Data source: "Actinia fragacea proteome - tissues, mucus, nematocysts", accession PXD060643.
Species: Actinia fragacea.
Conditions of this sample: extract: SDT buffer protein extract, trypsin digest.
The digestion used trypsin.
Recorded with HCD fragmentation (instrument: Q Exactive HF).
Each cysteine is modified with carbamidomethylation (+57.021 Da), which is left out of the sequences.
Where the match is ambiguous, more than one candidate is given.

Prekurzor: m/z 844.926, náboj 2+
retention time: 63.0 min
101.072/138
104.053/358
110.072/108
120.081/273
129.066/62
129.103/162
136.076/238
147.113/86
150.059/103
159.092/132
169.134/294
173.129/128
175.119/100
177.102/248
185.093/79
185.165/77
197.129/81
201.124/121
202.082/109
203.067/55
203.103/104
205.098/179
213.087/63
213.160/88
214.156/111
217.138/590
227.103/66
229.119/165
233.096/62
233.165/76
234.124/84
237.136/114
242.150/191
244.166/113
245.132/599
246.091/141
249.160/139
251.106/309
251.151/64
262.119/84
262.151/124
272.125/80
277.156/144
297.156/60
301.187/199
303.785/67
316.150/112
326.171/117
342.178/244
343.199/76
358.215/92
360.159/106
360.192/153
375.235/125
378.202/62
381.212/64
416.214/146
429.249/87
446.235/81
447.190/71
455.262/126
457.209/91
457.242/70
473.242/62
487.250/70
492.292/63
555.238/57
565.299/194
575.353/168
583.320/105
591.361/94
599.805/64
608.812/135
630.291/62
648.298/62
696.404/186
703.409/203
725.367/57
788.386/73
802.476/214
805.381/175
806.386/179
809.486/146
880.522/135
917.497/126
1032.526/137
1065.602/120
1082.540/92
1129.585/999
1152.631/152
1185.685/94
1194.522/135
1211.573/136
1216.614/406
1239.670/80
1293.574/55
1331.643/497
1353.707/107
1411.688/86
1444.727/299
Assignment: IMLDSPDDVQSIISR - probable, 90%
Modified residues: none
Calculated monoisotopic mass: 1687.8451 Da
Matched intensity: 41%
Bonds covered: 13 of 14
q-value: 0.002
Measured neutral mass: 1687.837 Da
Assignments:
- 101.072: Imm-Q
- 104.053: Imm-M
- 175.119: y1+
- 217.138: a2+
- 245.132: b2+
- 262.151: y2+
- 316.150: internal LDS
- 358.215: b3+
- 360.159: internal MLD
- 375.235: y3+
- 447.190: internal MLDS
- 473.242: b4+
- 555.238: internal PDDVQ
- 565.299: y10++
- 575.353: y5+
- 599.805: y11-H2O++
- 608.812: y11++
- 703.409: y6+
- 788.386: y14++
- 802.476: y7+
- 917.497: y8+
- 1032.526: y9+
- 1129.585: y10+
- 1216.614: y11+
- 1331.643: y12+
- 1444.727: y13+